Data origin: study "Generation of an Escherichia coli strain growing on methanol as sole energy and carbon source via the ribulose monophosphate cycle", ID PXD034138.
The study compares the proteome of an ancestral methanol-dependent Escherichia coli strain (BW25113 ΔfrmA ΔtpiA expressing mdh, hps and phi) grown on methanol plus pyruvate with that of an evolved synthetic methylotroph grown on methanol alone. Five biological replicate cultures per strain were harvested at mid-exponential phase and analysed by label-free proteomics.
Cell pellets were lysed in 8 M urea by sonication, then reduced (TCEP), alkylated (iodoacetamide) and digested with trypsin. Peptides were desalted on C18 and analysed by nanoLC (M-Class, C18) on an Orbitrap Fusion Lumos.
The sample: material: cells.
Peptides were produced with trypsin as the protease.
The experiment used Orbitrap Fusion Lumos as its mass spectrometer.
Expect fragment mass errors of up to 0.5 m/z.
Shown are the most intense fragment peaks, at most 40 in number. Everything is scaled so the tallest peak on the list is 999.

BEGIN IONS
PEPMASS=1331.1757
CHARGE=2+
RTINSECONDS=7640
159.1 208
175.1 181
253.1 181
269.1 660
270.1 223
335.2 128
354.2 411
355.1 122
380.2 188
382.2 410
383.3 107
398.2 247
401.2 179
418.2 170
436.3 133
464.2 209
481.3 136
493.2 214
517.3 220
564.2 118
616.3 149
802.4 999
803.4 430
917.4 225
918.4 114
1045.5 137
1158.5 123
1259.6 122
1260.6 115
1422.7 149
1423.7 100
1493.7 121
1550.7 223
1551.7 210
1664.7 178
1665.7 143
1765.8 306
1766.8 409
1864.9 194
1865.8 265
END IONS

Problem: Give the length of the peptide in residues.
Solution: 23 amino acid residues.

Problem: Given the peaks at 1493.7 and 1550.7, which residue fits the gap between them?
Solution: Delta = 57.0; match: glycine (G) (residue mass 57.0).

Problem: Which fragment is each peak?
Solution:
mz,ion
175.1,y1+
398.2,b3-H2O+
401.2,y3-NH3+
418.2,y3+
517.3,y4+
616.3,y5+
802.4,y6+
803.4,y6+ M+1
917.4,y7+
918.4,y7+ M+1
1045.5,y8+
1158.5,y9+
1259.6,y10+
1260.6,y10+ M+1
1422.7,y11+
1423.7,y11+ M+1
1493.7,y12+
1550.7,y13+
1551.7,y13+ M+1
1664.7,y14+
1665.7,y14+ M+1
1765.8,y15+
1766.8,y15+ M+1
1864.9,y16+
1865.8,y16+ M+1

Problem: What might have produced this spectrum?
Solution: WTQPGNIVTNGAYTLKDWVVNER
Est. probability: 99%

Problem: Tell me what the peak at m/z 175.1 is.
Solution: The m/z 175.1 peak is y1+, meaning the last residue (R), charge 1+.

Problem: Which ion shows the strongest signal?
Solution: What appears at m/z 802.4 is y6+, namely the last 6 residues (WVVNER), charge 1+.

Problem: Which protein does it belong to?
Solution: Periplasmic oligopeptide-binding protein OppA (oppA, P23843), residues 205 to 227.